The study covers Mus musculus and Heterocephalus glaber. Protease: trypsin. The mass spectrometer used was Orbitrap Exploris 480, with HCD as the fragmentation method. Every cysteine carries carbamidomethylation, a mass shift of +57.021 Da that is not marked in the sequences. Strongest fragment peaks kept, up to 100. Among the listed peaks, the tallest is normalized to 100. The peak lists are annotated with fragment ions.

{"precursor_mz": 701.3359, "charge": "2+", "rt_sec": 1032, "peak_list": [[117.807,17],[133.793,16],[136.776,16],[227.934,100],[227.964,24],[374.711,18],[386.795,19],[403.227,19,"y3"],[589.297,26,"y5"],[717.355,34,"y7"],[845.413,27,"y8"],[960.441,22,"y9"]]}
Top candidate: LAQEDQGAGEVER
How sure: probable
Modifications: none | Formula: C56H92N18O24 | Calculated mass: 1400.6532 Da | Matched intensity: 38% | Backbone bonds with an ion: 5 of 12 | Neutral mass: 1400.657 Da | Residues the ladder does not order: L1-E4, G7-A8, G9-E10, V11-R13